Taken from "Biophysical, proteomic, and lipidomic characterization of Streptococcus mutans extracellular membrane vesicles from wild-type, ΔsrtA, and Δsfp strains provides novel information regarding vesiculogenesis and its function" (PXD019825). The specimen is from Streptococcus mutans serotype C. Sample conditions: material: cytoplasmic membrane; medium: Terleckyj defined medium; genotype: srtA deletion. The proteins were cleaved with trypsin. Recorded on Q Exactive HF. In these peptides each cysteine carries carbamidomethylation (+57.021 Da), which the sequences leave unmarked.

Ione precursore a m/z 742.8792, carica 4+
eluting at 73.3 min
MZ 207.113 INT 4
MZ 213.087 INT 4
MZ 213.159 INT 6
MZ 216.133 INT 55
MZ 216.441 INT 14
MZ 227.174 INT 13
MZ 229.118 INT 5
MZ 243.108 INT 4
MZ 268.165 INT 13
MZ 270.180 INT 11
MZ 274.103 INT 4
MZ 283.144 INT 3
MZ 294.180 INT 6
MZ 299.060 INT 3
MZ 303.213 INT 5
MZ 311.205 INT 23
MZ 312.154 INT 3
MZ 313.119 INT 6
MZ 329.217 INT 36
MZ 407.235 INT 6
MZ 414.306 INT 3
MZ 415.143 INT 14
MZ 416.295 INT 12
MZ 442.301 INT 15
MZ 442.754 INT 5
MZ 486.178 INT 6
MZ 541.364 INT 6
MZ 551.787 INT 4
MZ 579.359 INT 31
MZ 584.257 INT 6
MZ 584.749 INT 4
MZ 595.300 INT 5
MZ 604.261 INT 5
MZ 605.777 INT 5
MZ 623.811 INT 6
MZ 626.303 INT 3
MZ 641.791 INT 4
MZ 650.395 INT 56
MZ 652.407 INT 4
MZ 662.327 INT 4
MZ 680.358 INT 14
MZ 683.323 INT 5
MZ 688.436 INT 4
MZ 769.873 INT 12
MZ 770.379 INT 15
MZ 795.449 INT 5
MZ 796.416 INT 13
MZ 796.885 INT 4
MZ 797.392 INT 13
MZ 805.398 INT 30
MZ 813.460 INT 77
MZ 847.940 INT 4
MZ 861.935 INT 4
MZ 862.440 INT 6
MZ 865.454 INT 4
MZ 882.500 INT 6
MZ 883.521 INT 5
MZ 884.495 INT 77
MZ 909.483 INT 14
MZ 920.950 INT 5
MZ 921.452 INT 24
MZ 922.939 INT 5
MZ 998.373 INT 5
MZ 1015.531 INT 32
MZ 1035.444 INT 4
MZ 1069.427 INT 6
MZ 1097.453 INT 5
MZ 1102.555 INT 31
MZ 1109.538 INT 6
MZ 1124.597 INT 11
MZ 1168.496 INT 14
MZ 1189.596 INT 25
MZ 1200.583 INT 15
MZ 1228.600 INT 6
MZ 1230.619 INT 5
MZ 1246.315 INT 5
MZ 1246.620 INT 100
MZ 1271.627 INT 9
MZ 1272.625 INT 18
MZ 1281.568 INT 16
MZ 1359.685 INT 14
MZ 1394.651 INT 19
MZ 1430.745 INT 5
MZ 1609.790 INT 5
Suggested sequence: SKILVFGHQNPDSDAIGSSMAYAYLKR
Posterior probability: 0.99
Modifications: none; Calculated monoisotopic mass: 2967.4913 Da; Error: -1.2 ppm; Share of listed intensity explained: 71%; Cleavages seen: 18 of 26; Protein: Probable manganese-dependent inorganic pyrophosphatase (ppaC, O68579); Residues: 2-28
Peak assignments: 213.087 = int. PD, 213.159 = int. LV, 216.133 = b2, 227.174 = int. IL, 243.108 = int. QN, 274.103 = int. SDA, 303.213 = y2, 311.205 = b3-H2O, 329.217 = b3, 407.235 = y6++, 414.306 = a4, 415.143 = int. PDSD, 416.295 = y3, 442.301 = b4, 442.754 = y7++, 486.178 = int. PDSDA, 541.364 = b5, 551.787 = y9++, 579.359 = y4, 595.300 = y10++, 623.811 = y11++, 650.395 = y5, 680.358 = y12++, 688.436 = b6, 769.873 = b14++, 770.379 = b14++ iso1, 796.885 = b15-NH3++, 797.392 = b23+++, 805.398 = b15++, 813.460 = y6, 861.935 = b16++, 862.440 = b16++ iso1, 884.495 = y7, 922.939 = y17++, 1015.531 = y8, 1102.555 = y9, 1189.596 = y10, 1228.600 = y11-H2O, 1246.620 = y11, 1359.685 = y12, 1430.745 = y13, 1609.790 = b15